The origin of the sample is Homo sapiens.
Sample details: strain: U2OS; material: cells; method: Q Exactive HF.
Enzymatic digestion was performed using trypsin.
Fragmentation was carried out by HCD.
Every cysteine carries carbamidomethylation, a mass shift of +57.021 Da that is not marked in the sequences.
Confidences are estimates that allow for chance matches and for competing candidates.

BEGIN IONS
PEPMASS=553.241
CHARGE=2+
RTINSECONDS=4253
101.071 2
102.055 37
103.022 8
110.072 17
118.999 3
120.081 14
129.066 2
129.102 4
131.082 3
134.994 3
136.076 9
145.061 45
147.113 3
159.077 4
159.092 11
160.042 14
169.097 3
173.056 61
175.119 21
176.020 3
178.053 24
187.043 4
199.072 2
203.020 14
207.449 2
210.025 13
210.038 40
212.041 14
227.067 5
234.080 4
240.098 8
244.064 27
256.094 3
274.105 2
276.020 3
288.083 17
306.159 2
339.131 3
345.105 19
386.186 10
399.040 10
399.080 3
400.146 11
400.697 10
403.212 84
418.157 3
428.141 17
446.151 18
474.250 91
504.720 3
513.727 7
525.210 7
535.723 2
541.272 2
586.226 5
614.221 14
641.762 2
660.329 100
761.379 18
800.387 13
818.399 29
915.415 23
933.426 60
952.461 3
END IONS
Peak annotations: 660.329 y5 | 474.250 y4 | 403.212 y3 | 173.056 b1 | 933.426 y8 | 145.061 a1 | 102.055 immonium E | 818.399 y7 | 915.415 y8-H2O | 175.119 y1 | 345.105 b3 | 446.151 b4 | 761.379 y6 | 428.141 b4-H2O | 288.083 b2 | 614.221 b5-H2O | 800.387 y7-H2O | 159.092 immonium W | 386.186 y3-NH3 | 400.697 y7-H2O^2 | 159.077 internal GT | 131.082 internal GT-CO | 169.097 internal AP | 256.094 internal DGT-H2O | 418.157 a4 | 306.159 y2 | 274.105 internal DGT
Best hit: [+43.0058]-EDGTWAPMR
Confidence: 0.99
Alternative assignments: n/a
Mods: carbamylation on the N-terminus; Elemental formula: C46H68N14O16S; From protein: E3 SUMO-protein ligase PIAS1 (PIAS1, O75925); Location: 409-417; Measured neutral mass: 1104.467 Da; Order not shown by the fragments: none